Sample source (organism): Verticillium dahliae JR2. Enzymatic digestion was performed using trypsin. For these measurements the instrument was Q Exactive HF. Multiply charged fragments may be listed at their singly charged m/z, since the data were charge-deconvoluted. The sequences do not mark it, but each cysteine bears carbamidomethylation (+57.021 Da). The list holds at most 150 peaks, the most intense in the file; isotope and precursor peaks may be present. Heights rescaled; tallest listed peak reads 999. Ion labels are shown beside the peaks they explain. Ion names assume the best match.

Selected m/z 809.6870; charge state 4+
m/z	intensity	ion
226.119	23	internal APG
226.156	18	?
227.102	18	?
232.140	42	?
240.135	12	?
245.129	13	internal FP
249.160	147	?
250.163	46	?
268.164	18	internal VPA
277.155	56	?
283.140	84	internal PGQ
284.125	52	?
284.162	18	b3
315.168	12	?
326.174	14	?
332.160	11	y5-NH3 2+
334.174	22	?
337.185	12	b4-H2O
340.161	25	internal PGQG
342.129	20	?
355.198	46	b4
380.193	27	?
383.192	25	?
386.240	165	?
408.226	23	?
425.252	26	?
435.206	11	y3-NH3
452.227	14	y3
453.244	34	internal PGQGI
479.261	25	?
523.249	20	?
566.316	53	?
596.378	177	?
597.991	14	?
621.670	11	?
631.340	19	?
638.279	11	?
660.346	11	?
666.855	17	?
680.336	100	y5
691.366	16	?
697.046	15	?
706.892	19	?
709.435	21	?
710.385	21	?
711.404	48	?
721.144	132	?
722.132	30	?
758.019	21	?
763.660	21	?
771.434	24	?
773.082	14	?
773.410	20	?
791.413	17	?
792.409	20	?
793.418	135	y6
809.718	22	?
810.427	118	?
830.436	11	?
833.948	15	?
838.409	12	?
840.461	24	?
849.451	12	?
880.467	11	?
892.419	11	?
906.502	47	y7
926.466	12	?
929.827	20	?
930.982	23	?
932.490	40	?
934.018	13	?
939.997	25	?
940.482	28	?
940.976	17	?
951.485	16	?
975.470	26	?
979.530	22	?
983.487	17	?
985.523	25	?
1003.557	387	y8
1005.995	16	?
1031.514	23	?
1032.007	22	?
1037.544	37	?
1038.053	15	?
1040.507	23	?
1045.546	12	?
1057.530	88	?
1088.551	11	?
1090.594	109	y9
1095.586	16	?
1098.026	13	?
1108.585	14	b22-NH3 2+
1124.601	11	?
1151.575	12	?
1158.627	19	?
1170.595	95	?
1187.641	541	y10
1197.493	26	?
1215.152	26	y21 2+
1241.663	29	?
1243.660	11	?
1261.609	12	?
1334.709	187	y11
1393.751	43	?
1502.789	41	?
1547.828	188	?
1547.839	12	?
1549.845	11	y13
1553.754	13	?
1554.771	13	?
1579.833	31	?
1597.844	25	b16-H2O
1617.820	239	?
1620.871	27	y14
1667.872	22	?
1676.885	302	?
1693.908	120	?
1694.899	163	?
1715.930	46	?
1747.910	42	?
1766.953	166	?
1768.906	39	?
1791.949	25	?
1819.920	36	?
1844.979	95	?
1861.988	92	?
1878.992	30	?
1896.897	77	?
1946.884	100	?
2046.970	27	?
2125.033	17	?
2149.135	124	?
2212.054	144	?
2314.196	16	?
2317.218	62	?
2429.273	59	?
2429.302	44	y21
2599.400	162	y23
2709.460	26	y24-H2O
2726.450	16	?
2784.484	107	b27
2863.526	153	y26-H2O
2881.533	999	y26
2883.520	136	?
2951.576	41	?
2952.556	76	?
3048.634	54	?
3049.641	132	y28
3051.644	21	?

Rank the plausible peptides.
SVPAPGQGILTTAREHASKFPSPLLDINYR
Certainty: very strong, 99%